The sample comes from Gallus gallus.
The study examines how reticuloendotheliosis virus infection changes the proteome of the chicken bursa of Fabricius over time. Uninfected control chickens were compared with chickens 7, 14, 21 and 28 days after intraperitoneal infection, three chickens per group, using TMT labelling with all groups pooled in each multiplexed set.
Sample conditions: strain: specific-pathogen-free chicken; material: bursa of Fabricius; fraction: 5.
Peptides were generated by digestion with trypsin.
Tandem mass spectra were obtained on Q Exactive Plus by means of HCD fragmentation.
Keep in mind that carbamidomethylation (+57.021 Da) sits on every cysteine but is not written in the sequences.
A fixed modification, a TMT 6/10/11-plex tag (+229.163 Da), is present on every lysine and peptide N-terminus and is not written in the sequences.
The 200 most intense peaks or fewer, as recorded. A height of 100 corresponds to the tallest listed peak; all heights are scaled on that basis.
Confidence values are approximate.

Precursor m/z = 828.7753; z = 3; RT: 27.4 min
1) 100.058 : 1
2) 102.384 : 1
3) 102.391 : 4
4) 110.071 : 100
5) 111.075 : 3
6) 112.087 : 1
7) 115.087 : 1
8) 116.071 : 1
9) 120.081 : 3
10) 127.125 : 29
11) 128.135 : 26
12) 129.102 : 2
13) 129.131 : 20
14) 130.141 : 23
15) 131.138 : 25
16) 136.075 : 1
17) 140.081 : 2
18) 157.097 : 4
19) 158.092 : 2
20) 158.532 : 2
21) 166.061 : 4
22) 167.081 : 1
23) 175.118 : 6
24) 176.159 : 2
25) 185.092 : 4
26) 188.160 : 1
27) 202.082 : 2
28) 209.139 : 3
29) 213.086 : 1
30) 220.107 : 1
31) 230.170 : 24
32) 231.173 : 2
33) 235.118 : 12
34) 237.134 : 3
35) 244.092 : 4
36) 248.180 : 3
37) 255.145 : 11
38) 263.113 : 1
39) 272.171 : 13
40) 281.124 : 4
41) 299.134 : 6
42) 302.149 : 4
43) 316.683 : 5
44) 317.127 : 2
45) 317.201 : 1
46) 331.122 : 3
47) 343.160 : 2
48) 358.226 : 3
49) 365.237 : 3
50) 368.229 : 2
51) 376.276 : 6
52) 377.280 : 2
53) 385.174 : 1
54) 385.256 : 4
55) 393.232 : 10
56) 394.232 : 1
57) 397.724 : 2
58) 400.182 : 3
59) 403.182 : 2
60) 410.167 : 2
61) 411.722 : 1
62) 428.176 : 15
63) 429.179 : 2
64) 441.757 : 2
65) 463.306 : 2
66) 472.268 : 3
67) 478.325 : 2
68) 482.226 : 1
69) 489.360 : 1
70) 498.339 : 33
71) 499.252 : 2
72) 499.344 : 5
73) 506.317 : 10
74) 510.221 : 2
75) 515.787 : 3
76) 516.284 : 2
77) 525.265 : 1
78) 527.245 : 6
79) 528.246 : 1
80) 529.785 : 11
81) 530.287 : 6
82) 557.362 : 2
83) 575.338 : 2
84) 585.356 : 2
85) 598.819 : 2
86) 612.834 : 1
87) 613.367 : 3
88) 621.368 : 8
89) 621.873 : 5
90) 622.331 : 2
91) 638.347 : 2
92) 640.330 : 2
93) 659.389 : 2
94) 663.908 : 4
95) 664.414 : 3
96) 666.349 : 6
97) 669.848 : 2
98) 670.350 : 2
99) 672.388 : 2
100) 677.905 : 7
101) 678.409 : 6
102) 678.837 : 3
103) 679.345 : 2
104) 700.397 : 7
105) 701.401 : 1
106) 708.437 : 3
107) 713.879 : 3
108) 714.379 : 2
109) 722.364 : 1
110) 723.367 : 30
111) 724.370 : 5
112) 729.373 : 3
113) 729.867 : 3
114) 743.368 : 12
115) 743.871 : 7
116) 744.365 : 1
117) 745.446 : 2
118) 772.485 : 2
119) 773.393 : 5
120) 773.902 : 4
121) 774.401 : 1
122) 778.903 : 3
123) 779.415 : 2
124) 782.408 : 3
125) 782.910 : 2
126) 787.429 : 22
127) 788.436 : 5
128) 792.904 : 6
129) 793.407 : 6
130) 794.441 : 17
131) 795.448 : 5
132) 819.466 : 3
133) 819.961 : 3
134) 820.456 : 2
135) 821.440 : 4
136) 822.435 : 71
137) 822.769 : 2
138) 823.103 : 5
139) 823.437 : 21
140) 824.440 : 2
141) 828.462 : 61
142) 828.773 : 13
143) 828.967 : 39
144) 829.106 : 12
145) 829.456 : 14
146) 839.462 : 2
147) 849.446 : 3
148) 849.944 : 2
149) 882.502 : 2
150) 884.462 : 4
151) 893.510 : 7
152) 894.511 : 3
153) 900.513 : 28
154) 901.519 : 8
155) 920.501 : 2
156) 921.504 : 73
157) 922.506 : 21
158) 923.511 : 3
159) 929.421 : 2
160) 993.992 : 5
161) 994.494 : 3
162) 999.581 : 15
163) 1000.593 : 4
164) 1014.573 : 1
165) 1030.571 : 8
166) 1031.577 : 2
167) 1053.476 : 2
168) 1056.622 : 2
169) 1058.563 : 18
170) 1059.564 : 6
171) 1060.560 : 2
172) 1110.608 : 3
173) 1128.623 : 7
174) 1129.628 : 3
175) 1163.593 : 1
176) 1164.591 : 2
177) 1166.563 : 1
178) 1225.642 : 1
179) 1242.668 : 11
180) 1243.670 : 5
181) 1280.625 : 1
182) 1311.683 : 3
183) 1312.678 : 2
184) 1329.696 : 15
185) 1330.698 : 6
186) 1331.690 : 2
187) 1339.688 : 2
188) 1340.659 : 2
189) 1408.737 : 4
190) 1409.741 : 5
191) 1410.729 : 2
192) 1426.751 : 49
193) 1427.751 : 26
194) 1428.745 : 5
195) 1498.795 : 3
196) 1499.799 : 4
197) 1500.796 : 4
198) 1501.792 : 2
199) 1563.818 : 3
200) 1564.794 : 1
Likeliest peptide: YICGVVHPSNEVLSSDILPR
Confidence in the match: 99%
Lower-ranked matches: none in contention
Calculated mass: 2483.3045 Da; Error: -0.2 ppm; Matched intensity: 75%; Bond coverage: 18 of 19; Protein match: Integrator complex subunit 3 (INTS3, A0A8V1AI04); Protein positions: 334-353; Organism: Gallus gallus; Precursor neutral mass: 2483.304 Da
Interpreted peaks: y1 +R (175.12); y2 +P (272.17); y3 +L (385.26); y4 +I (498.34); y5 +D (613.37); y6 +S (700.40); y7 +S (787.43); y8 +L (900.51); y9 +V (999.58); y10 +E (1128.62); y12 +SN (1329.70); y13 +P (1426.75); y13²⁺ (713.88); y14 +H (1563.82); y14²⁺ (782.41); b1 +Y (393.23); b2 +I (506.32); b3 +C (666.35); b4 +G (723.37); b5 +V (822.44); b6 +V (921.50); b7 +H (1058.56); b7²⁺ (529.79); b11²⁺ (743.37); b12²⁺ +V (792.90); b13²⁺ +L (849.45); b16²⁺ +SSD (993.99); y1-NH3 (158.09); y2-NH3 (255.15); y3-NH3 (368.23); y8-H2O (882.50); y8-H2O²⁺ (441.76); y10-H2O (1110.61); y11-NH3 (1225.64); y12-H2O (1311.68); y13-H2O (1408.74); b10-H2O²⁺ (669.85); a1 (365.24); a2 (478.33); a3 (638.35); a5 (794.44); a6 (893.51); a7 (1030.57); precursor-NH3³⁺ (823.10); precursor³⁺ (828.77); GV-CO internal (129.10); GV internal (157.10); PS-H2O internal (167.08); PS internal (185.09); SN internal (202.08); VH-CO internal (209.14); HP internal (235.12); VH internal (237.13); NE internal (244.09); PSN-H2O internal (281.12); PSN internal (299.13); CGV internal (317.13); SNE internal (331.12); NEV internal (343.16); LSSD internal (403.18); PSNE internal (428.18); PSNEV internal (527.25); PSNEVL internal (640.33); imm(H) (110.07); imm(R-NH3) (112.09); imm(Y) (136.08); whole tag (230.17); tag reporter (127.13); tag reporter (128.14); tag reporter (129.13); tag reporter (130.14); tag reporter (131.14); imm(H) isotope (111.08); whole tag isotope (231.17); b1 isotope (394.23); PSNE internal isotope (429.18); y4 isotope (499.34); PSNEV internal isotope (528.25); b7²⁺ isotope (530.29); b10-H2O²⁺ isotope (670.35); y6 isotope (701.40); y13²⁺ isotope (714.38); b4 isotope (724.37); b11²⁺ isotope (743.87); y14²⁺ isotope (782.91); y7 isotope (788.44); b12²⁺ isotope (793.41); a5 isotope (795.45); b5 isotope (823.44); b5 2nd isotope (824.44); precursor³⁺ isotope (829.11); b13²⁺ isotope (849.94); a6 isotope (894.51); y8 isotope (901.52); b6 isotope (922.51); b6 2nd isotope (923.51); b16²⁺ isotope (994.49); a7 isotope (1031.58); b7 isotope (1059.56); b7 2nd isotope (1060.56); y10 isotope (1129.63); y12-H2O isotope (1312.68); y12 isotope (1330.70); y12 2nd isotope (1331.69); y13-H2O isotope (1409.74); y13 isotope (1427.75); y13 2nd isotope (1428.75)